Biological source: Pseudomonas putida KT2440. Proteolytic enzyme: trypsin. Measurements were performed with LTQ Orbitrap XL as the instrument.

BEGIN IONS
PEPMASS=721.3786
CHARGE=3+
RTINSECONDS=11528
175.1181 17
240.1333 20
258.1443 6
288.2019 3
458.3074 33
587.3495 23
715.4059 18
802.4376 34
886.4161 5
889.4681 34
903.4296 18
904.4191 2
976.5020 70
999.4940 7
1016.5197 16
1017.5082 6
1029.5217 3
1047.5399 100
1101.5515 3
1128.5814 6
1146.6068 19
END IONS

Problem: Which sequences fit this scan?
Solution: GSIFNQAGQLVASSSQEGLIR
Conf.: secure

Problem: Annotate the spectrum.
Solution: 175.1181 (y1); 288.2019 (y2); 458.3074 (y4); 587.3495 (y5); 715.4059 (y6); 802.4376 (y7); 889.4681 (y8); 976.5020 (y9); 1047.5399 (y10); 1146.6068 (y11); 258.1443 (b3); 903.4296 (b9); 1016.5197 (b10); 1029.5217 (y10-18); 240.1333 (b3-18); 999.4940 (b10-17)

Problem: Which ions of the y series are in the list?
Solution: y1, y2, y4, y5, y6, y7, y8, y9, y10 and y11.

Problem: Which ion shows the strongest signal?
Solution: m/z 1047.5399 is due to y10, that is, the last 10 residues (ASSSQEGLIR), charge 1+.

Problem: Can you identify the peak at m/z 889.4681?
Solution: The ion observed at m/z 889.4681 is y8. It represents the last 8 residues (SSQEGLIR), charge 1+.

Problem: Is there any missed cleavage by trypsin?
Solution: No site was missed.